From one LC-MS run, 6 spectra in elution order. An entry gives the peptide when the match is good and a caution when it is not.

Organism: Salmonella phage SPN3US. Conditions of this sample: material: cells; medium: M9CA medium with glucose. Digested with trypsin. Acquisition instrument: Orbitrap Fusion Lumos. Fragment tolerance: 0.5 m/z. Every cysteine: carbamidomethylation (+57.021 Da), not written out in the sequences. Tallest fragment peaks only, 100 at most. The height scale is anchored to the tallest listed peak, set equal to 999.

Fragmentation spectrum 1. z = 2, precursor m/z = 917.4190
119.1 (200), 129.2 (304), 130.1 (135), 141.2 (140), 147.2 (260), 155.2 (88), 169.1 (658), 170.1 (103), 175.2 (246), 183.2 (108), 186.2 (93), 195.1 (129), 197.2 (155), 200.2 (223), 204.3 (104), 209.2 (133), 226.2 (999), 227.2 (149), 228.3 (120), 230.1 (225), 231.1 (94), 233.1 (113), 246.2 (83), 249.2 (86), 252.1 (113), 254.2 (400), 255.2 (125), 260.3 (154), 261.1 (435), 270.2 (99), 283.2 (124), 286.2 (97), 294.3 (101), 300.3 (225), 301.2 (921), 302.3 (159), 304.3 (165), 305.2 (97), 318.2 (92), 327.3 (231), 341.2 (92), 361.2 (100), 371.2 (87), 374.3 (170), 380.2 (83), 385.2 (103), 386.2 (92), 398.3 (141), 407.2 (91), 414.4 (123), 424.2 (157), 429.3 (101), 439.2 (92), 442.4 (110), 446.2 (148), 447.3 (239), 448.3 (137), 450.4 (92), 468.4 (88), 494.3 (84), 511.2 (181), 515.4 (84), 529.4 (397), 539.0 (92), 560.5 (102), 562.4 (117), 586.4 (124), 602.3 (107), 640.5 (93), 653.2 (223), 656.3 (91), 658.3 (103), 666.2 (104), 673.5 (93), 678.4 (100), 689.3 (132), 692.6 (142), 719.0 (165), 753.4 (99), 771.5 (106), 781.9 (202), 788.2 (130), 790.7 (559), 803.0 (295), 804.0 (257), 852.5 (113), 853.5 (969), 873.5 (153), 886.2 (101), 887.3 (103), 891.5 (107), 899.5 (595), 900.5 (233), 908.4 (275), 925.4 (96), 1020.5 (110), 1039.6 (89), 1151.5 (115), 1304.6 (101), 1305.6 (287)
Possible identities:
- MEIYENEHDQVDAIK | probable
Modified residues: none
Formula: C78H120N20O29S
Error: -0.9 ppm
Identified fragments: 261.1 [b2], 129.2 [y1-H2O], 147.2 [y1], 374.3 [b3], 260.3 [y2], 446.2 [y4], 233.1 [a2], 666.2 [b5], 925.4 [y8], 673.5 [y6], 656.3 [y6-NH3]

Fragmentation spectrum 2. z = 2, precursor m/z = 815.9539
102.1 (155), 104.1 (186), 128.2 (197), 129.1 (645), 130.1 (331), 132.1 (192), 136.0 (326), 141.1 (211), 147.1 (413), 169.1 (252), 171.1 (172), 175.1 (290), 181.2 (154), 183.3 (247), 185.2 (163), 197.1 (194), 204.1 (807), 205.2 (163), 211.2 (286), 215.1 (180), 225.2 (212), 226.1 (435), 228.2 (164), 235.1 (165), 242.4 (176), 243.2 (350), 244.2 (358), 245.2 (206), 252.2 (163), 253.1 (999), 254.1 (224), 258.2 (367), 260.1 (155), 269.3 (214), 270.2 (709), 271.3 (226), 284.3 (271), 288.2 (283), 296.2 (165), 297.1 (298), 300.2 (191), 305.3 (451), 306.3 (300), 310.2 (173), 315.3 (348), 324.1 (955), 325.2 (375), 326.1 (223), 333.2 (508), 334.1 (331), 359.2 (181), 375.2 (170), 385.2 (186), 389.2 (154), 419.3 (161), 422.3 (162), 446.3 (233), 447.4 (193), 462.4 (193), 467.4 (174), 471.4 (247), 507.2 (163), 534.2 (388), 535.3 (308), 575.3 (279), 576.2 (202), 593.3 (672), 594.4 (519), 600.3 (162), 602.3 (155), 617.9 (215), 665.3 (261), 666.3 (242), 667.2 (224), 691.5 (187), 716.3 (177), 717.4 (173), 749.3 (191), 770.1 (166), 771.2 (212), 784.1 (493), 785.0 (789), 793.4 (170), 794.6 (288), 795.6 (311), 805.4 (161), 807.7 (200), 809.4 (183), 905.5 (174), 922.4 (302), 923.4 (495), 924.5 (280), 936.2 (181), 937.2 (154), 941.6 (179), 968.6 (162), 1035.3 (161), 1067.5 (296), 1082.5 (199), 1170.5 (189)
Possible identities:
- LRPM(+15.99)PVVMVSSLTGK | uncertain
- LRPMPVVM(+15.99)VSSLTGK | outside chance
Identified fragments under the best match: 253.1 [b2-NH3], 204.1 [y2], 270.2 [b2], 593.3 [b5-H2O], 129.1 [y1-H2O], 305.3 [y3], 147.1 [y1], 288.2 [y3-NH3], 575.3 [y6-NH3], 691.5 [y7], 104.1 [M immonium], 809.4 [b7], 252.2 [b2-H2O]

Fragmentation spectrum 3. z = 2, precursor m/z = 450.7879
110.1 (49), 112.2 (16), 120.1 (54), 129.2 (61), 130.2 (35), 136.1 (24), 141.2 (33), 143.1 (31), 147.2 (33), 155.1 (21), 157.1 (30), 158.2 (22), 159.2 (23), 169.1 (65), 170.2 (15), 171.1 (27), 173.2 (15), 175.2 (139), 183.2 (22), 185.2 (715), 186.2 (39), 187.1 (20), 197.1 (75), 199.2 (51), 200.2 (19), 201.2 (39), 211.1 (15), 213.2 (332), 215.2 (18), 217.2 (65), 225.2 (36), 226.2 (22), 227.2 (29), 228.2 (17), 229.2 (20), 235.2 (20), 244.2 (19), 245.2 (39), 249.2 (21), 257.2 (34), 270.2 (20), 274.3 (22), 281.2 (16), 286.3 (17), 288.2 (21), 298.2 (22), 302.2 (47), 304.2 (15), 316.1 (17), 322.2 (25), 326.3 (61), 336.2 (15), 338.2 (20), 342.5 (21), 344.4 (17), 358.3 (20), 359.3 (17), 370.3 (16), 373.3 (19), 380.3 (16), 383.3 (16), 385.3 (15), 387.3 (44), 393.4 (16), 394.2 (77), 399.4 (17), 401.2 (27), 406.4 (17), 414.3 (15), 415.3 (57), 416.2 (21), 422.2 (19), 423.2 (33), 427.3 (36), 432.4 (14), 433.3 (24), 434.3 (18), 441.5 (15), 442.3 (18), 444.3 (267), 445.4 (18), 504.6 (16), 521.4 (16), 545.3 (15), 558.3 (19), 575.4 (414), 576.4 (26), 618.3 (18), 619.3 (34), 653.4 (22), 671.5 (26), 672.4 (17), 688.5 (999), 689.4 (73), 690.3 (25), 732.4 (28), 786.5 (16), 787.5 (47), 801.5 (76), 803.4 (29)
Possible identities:
- VILMGLVR | secure
Modified residues: none
Formula: C41H77N11O9S
Error: -1.5 ppm
Identified fragments: 688.5 [y6], 185.2 [a2], 575.4 [y5], 213.2 [b2], 444.3 [y4], 175.2 [y1], 801.5 [y7], 689.4 [y6+i], 326.3 [b3], 387.3 [y3], 427.3 [y4-NH3], 257.2 [y2-NH3], 157.1 [y1-H2O], 671.5 [y6-NH3], 576.4 [y5+i], 298.2 [a3], 274.3 [y2], 445.4 [y4+i]

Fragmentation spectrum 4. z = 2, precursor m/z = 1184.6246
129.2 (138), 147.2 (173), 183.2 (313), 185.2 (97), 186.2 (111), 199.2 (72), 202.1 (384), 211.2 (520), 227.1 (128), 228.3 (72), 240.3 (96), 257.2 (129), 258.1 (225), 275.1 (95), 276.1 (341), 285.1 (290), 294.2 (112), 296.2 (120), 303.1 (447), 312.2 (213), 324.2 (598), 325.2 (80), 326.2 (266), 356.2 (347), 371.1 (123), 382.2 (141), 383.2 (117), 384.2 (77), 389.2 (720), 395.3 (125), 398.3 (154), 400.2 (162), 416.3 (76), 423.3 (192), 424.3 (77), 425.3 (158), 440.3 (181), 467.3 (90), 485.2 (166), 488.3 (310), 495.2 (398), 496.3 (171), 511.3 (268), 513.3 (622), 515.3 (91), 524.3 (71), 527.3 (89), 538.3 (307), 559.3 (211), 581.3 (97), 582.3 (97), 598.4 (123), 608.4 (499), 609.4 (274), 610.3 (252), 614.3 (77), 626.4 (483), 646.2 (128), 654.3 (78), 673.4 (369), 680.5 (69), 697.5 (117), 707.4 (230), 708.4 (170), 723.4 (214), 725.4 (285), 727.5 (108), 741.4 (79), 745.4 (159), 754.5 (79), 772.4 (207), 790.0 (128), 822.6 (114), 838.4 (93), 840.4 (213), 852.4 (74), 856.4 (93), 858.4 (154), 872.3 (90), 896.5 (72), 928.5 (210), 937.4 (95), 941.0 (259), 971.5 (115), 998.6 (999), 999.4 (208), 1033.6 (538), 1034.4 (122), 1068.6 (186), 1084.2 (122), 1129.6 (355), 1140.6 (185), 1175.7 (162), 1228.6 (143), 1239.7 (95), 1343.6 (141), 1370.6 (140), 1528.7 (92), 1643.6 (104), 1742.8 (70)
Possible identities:
- SNTPIIVDGKDVMPEVNAVLEK | secure
Modified residues: none
Formula: C103H174N26O35S
Error: -0.4 ppm
Identified fragments: 998.6 [y9], 389.2 [y3], 513.3 [b5], 1033.6 [y19^2], 608.4 [b6-H2O], 626.4 [b6], 303.1 [b3], 495.2 [b5-H2O], 202.1 [b2], 673.4 [y6], 1129.6 [y10], 276.1 [y2], 488.3 [y4], 285.1 [b3-H2O], 725.4 [b7], 941.0 [b18^2], 707.4 [b7-H2O], 258.1 [y2-H2O], 840.4 [b8], 559.3 [y5], 928.5 [y17^2], 999.4 [y9+i], 772.4 [y7], 1140.6 [b11], 147.2 [y1], 485.2 [a5], 1175.7 [prec-H2O^2], 400.2 [b4], 1228.6 [y11], 382.2 [b4-H2O], 1343.6 [y12], 1370.6 [b13], 129.2 [y1-H2O], 598.4 [a6], 1084.2 [y20^2], 697.5 [a7], 822.6 [y15^2 or b8-H2O], 185.2 [b2-NH3], 1239.7 [b12], 275.1 [a3], 1528.7 [y14], 754.5 [y7-H2O], 896.5 [b17-H2O^2], 1742.8 [y16]

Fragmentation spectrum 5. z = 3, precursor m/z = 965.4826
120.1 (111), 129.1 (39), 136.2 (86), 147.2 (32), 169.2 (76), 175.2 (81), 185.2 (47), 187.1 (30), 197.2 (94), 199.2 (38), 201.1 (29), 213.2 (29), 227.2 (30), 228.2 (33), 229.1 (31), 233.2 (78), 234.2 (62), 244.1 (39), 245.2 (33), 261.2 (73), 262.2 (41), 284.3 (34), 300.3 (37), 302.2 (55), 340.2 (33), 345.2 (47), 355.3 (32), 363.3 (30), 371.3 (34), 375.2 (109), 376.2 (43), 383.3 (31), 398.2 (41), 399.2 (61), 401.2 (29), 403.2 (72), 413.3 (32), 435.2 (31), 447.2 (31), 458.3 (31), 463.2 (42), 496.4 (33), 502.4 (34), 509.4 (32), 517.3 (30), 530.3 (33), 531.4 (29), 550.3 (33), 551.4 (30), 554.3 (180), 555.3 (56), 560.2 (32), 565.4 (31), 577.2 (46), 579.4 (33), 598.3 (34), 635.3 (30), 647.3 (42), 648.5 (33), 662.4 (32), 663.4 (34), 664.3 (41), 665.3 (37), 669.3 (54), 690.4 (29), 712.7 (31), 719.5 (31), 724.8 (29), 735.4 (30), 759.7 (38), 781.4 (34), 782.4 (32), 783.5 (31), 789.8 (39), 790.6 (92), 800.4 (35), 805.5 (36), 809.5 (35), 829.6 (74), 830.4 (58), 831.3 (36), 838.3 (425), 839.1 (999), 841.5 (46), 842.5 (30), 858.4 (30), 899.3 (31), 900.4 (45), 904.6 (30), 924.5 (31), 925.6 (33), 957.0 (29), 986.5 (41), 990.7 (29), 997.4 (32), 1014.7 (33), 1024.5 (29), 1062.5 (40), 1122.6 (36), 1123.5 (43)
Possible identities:
- FLNFTGMLVPVPPGFNTYVMDHIER | secure
Modified residues: none
Formula: C135H200N32O35S2
Error: -1.2 ppm
Protein match: Uncharacterized protein (SPN3US_0214, G5DEV7)
Identified fragments: 838.3 [y14^2], 554.3 [y4], 120.1 [F immonium], 375.2 [b3], 136.2 [Y immonium], 175.2 [y1], 233.2 [a2], 261.2 [b2], 555.3 [y4+i], 669.3 [y5], 1062.5 [y8], 800.4 [y6], 924.5 [b8]

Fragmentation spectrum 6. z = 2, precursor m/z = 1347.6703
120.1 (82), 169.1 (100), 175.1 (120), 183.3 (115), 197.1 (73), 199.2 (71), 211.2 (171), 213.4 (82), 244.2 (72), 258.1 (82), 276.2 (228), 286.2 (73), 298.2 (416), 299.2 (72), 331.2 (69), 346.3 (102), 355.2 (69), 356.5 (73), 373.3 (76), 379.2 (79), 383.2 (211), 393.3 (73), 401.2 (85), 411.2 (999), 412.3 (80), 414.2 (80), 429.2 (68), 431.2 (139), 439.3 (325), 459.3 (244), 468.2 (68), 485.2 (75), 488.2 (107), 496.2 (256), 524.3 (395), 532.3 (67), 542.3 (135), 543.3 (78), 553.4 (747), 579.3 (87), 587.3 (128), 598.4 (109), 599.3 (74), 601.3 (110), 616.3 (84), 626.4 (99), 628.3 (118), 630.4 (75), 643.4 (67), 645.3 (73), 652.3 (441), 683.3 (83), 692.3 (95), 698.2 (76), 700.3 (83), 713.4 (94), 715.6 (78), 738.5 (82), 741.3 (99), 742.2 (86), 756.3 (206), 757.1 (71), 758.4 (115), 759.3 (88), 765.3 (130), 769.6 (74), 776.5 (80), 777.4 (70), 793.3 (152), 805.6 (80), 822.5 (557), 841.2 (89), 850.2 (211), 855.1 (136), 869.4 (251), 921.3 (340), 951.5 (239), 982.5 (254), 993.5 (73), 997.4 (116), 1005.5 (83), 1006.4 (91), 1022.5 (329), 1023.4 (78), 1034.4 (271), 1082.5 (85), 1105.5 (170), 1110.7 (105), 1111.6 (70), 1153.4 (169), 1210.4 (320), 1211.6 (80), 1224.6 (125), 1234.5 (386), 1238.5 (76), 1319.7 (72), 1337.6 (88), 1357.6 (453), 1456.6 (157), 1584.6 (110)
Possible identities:
- IPAEIGCQLQQVFGMAEGLVNYTR | secure
Modified residues: only the fixed ones
Formula: C118H188N32O36S2
Error: -1.7 ppm
Identified fragments: 411.2 [b4], 553.4 [y4], 822.5 [y7], 1357.6 [y12], 652.3 [y5], 524.3 [b5], 1022.5 [y9], 439.3 [y3], 1210.4 [y11], 496.2 [a5], 982.5 [b9], 869.4 [b8], 951.5 [y8], 276.2 [y2], 383.2 [a4], 211.2 [b2], 1153.4 [y10], 1456.6 [y13], 765.3 [y6], 175.1 [y1], 183.3 [a2], 741.3 [b7], 713.4 [a7], 1337.6 [b12], 1082.5 [a10], 1005.5 [y9-NH3], 120.1 [F immonium], 412.3 [b4+i], 1211.6 [y11+i], 1023.4 [y9+i], 393.3 [b4-H2O], 1319.7 [b12-H2O]